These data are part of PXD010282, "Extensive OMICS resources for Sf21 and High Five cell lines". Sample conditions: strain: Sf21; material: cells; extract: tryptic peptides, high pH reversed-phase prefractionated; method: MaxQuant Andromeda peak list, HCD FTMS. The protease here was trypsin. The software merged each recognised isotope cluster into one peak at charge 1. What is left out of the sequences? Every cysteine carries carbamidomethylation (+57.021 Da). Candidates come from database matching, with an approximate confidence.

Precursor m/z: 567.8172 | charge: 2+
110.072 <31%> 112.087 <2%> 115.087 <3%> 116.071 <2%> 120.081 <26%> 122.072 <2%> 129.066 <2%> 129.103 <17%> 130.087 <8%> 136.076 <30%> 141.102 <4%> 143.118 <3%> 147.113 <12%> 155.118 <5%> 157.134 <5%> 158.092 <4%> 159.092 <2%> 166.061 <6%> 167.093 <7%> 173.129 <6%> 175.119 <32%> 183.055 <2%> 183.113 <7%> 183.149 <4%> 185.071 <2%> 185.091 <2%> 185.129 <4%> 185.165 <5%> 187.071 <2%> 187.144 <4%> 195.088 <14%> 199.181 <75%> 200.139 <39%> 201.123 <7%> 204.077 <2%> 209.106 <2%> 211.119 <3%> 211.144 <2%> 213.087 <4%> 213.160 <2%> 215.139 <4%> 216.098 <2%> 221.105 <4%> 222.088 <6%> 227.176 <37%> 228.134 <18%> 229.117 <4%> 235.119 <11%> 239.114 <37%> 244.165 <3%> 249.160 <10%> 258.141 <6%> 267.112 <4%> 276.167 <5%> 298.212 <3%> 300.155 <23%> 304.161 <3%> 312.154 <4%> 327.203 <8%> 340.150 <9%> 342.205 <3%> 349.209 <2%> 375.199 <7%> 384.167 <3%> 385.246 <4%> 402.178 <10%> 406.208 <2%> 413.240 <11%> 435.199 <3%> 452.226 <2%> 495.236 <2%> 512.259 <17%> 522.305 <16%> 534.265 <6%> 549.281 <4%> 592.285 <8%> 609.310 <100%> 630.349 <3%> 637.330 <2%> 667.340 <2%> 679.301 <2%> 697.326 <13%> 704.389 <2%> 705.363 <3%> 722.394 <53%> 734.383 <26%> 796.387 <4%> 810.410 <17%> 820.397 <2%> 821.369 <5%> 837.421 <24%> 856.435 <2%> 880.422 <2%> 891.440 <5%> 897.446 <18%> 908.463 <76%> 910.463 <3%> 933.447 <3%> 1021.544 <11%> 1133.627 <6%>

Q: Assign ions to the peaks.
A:
ion	m/z
y1 +R	175.12
y2 +E	304.16
y3 +A	375.20
y4 +H	512.26
y5 +P	609.31
y6 +L	722.39
y7 +D	837.42
y8 +A	908.46
y9 +L	1021.54
b2 +LL	227.18
b3 +A	298.21
b4 +D	413.24
y1-NH3	158.09
y4-NH3	495.24
y5-NH3	592.29
y6-H2O	704.39
y6-NH3	705.36
y7-NH3	820.40
y8-NH3	891.44
a2	199.18
a4	385.25
int(LA-CO)	157.13
int(LP-CO)	183.15
int(LA)	185.13
int(AD)	187.07
int(DL-CO)	201.12
int(HA)	209.11
int(LP)	211.14
int(DL)	229.12
int(PH)	235.12
int(LAD)	300.16
int(PHAE)	435.20
imm. H	110.07
imm. R-NH3	112.09

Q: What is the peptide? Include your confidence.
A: LLADLPHAER
Confidence: confident

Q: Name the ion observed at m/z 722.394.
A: Identity of m/z 722.394: y6 - the last 6 residues (LPHAER), charge 1+.

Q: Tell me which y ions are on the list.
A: y1, y2, y3, y4, y5, y6, y7, y8 and y9.

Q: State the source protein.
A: Ragulator complex protein LAMTOR1 (SFRICE_002019, A0A2H1WIV9, Spodoptera frugiperda), residues 93 to 102; it is shared, with other genes numbering 1.